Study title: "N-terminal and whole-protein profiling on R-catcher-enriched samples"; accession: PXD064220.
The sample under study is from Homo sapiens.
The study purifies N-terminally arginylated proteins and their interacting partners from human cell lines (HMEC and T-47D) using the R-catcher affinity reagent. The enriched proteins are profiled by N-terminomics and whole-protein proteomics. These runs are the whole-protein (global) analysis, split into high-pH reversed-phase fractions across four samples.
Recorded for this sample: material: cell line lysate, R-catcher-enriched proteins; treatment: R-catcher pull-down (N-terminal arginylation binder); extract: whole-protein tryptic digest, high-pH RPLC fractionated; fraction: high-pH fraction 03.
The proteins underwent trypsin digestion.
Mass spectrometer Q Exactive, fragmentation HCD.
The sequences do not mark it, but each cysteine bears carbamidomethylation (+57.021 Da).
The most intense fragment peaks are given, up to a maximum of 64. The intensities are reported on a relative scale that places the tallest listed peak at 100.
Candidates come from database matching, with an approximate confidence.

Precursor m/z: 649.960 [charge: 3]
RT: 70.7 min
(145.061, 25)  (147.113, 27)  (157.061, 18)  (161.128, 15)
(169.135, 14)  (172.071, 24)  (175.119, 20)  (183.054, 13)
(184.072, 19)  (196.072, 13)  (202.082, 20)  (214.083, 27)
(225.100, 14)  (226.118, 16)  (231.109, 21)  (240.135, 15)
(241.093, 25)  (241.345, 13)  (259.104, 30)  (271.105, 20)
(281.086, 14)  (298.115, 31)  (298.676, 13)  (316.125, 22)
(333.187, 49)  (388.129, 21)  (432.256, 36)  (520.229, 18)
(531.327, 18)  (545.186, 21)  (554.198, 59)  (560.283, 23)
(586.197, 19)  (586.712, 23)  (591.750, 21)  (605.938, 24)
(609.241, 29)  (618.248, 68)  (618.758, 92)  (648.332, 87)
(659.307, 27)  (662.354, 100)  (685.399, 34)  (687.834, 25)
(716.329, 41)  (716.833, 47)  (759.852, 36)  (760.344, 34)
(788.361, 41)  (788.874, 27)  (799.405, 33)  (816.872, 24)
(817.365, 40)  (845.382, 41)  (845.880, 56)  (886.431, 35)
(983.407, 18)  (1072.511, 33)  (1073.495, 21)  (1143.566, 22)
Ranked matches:
- GGSNGGSNVGM(+15.99)EDGERPRR [speculative, 35%]
- none of these [fair, 65%]
Neutral mass: 1946.858 Da
Fragment assignments:
175.119	y1+
659.307	y11++
716.329	y12++
759.852	y13++
788.361	y14++
816.872	y15++
202.082	b3+
316.125	b4+
184.072	b3-H2O+
298.115	b4-H2O+
716.833	y12++ isotope